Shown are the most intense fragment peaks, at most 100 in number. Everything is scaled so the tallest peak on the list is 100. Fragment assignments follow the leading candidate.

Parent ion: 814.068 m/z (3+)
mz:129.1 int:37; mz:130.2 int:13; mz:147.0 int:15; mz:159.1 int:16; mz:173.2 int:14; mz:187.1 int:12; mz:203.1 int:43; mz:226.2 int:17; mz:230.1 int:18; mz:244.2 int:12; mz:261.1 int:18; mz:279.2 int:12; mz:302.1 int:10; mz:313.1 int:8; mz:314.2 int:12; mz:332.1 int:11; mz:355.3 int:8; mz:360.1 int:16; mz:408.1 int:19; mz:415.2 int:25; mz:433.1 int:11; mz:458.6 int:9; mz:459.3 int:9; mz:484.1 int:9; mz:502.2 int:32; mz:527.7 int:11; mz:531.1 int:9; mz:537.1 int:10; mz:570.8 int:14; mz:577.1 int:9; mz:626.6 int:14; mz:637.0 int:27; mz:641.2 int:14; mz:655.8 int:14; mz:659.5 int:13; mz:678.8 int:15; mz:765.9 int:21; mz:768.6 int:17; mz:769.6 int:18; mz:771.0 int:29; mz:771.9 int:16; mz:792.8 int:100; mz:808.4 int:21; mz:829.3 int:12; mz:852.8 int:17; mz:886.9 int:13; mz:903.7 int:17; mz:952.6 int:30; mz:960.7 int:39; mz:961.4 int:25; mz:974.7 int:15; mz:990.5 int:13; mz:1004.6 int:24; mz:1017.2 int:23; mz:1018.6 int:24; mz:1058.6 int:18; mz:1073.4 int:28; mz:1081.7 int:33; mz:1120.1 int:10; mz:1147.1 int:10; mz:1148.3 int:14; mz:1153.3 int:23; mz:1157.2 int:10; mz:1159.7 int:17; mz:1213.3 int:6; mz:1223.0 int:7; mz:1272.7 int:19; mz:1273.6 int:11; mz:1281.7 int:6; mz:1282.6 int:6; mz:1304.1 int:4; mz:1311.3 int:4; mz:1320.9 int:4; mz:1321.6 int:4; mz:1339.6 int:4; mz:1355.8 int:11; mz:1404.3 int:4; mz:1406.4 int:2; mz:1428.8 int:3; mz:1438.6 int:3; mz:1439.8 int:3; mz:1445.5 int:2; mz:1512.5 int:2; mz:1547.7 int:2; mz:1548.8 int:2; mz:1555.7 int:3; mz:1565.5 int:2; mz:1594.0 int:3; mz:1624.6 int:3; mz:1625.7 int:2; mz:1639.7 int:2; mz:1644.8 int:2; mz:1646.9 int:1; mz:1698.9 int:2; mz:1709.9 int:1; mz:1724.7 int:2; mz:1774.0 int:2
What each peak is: y1 = 147.0, y3 = 360.1, y4 = 459.3, y4++ = 230.1, y7 = 829.3, y7++ = 415.2, y9 = 1058.6, y10 = 1159.7, y15++ = 886.9, y16++ = 960.7, y17++ = 1017.2, y17+++ = 678.8, y18++ = 1081.7, b2 = 279.2, b3 = 408.1, b8++ = 527.7, b9++ = 577.1, b10 = 1281.7, b10++ = 641.2, b14 = 1724.7, y1-H2O = 129.1, y2-NH3 = 244.2, y2 or b2-H2O = 261.1, prec-H2O+++ = 808.4
Best hit: MM[+15.9949]EIM[+15.9949]TREVQTNDLKEVVNK (confidence 50%); or M[+15.9949]MEIM[+15.9949]TREVQTNDLKEVVNK (confidence 45%)
The site of the modification is ambiguous.

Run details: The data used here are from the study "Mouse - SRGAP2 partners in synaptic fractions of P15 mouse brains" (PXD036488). Derived from Mus musculus. Sample details: strain: Swiss; material: brain synaptic membrane fraction; time: postnatal day 15; extract: co-immunoprecipitation, on-bead tryptic digest. Digestion was done with trypsin. Acquisition: HCD on Orbitrap Fusion. Fragment masses are of low resolution, good to about 0.5 m/z.